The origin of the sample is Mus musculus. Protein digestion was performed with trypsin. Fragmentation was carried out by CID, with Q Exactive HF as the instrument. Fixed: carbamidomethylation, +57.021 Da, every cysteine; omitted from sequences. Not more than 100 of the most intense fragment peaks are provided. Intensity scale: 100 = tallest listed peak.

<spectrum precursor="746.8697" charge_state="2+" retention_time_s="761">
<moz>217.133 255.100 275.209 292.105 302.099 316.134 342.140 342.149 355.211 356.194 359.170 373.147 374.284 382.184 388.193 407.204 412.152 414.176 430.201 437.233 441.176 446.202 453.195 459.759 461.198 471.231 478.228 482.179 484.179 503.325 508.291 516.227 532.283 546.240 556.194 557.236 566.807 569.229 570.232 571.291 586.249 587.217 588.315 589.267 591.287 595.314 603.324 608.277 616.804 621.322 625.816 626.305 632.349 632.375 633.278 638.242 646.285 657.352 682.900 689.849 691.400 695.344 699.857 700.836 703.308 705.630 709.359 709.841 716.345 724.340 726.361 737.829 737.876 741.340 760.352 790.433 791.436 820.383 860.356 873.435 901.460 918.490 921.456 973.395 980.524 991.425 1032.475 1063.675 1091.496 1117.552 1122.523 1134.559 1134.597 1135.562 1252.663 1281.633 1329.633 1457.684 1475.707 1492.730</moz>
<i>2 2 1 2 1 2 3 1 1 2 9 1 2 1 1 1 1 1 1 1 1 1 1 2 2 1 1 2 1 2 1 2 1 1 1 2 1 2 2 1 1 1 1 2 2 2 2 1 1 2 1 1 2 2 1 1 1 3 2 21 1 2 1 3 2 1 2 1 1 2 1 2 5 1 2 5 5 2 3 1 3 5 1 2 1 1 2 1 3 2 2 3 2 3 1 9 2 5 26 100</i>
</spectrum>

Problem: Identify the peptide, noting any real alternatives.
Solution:
#1 NPFSEQGTEEVKK | confident, 99%

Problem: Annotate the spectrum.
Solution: parent (1492.73), y12(2+) (689.85), b3 (359.17), y11 (1281.63), y8 (918.49), parent-H2O(2+) (737.88), y7 (790.43), y10+i (1135.56), y10 (1134.56), y8-NH3 (901.46), b6 (703.31), y5 (632.35), y10-NH3 (1117.55), b9-NH3 (973.40), y4 (503.33), PFSEQ internal (589.27), b5-H2O (557.24), b4 (446.20), y2 (275.21), b3-NH3 (342.15), PFSEQG internal (646.29)